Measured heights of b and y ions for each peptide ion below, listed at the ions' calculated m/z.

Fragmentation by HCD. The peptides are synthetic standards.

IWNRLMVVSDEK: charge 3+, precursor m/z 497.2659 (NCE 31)
mz 147.113 abund 13.0 <y1>
mz 276.155 abund 27.0 <y2>
mz 285.661 abund 4.0 <b4++>
mz 300.171 abund 5.0 <b2>
mz 342.203 abund 2.0 <b5++>
mz 391.182 abund 5.0 <y3>
mz 407.723 abund 2.0 <b6++>
mz 478.214 abund 23.0 <y4>
mz 538.792 abund 2.0 <y9++>
mz 570.315 abund 7.0 <b4>
mz 577.283 abund 22.0 <y5>
mz 595.814 abund 58.0 <y10++>
mz 676.351 abund 14.0 <y6>
mz 683.399 abund 8.0 <b5>
mz 688.853 abund 100.0 <y11++>
mz 807.392 abund 4.0 <y7>
mz 814.439 abund 11.0 <b6>
mz 913.508 abund 8.0 <b7>
mz 920.476 abund 1.0 <y8>

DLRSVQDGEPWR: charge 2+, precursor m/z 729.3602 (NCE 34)
mz 175.119 abund 41.0 <y1>
mz 229.118 abund 4.0 <b2>
mz 385.219 abund 6.0 <b3>
mz 458.251 abund 30.0 <y3>
mz 615.305 abund 5.0 <y10++>
mz 644.315 abund 44.0 <y5>
mz 671.847 abund 100.0 <y11++>
mz 699.378 abund 14.0 <b6>
mz 759.342 abund 5.0 <y6>
mz 814.405 abund 28.0 <b7>
mz 871.427 abund 3.0 <b8>
mz 887.401 abund 7.0 <y7>
mz 986.469 abund 3.0 <y8>
mz 1000.469 abund 20.0 <b9>
mz 1073.501 abund 10.0 <y9>
mz 1283.601 abund 3.0 <b11>

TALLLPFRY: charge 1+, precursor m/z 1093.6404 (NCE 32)
mz 173.092 abund 17.9 <b2>
mz 286.176 abund 100.0 <b3>
mz 399.260 abund 63.1 <b4>
mz 512.344 abund 15.5 <b5>
mz 582.303 abund 47.6 <y4>
mz 695.388 abund 17.9 <y5>
mz 912.567 abund 23.8 <b8>
mz 992.593 abund 7.1 <y8>